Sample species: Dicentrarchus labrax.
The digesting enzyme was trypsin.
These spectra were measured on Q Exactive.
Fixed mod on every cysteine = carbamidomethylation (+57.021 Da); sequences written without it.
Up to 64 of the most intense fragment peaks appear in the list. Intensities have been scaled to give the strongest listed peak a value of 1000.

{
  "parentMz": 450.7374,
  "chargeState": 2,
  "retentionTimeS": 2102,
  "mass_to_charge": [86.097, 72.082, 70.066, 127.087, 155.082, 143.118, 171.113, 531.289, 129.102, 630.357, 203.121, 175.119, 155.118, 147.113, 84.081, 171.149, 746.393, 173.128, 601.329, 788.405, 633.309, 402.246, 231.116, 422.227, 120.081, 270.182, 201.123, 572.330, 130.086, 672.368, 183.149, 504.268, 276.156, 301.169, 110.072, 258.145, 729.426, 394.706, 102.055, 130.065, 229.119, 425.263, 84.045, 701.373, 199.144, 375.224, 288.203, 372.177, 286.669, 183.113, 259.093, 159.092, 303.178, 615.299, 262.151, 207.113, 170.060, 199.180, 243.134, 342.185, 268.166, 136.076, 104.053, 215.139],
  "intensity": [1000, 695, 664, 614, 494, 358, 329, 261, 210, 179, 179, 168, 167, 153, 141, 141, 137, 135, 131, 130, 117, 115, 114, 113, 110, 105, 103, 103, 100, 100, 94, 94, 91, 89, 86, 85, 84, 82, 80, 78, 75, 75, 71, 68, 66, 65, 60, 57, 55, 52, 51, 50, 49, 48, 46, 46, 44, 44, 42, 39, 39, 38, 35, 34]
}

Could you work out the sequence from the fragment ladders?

The 2+ precursor ion, m/z 450.7374, has neutral mass 899.460 Da.

The y ions, taken from the C-terminus, build up from water plus a proton (19.018):
y1 147.113: +128.095 = K
y2 276.156: +129.043 = E
y3 375.224: +99.068 = V
y4 504.268: +129.044 = E
y5 633.309: +129.041 = E
y6 746.393: +113.084 = L/I
Remainder from the last y ion to MH+: 154.07 = a gap, perhaps G + P

b-ion ladder, read starting at the N-terminus, from a single proton (1.007):
b2 155.082: +154.075 = a gap, perhaps G + P
b3 268.166: +113.084 = L/I

So far the sequence reads [154.075 Da]LEEVEK, with masses in place of the unread parts. Each L may be isoleucine.

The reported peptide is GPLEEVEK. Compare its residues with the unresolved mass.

154.075 = GP (calculated 154.074)
The whole peptide comes to 899.460 Da, against 899.460 measured.

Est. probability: 99%
Peak identities:
147.113,y1 +K
276.156,y2 +E
375.224,y3 +V
504.268,y4 +E
633.309,y5 +E
746.393,y6 +L
422.227,y7^2 +P
155.082,b2 +GP
268.166,b3 +L
129.102,y1-18
130.086,y1-17
258.145,y2-18
615.299,y5-18
127.087,a2
201.123,internal EV-28
215.139,internal LE-28
229.119,internal EV
243.134,internal LE
259.093,internal EE
372.177,internal LEE
70.066,imm P
72.082,imm V
84.045,imm E-18
84.081,imm K-17
86.097,imm L/I
102.055,imm E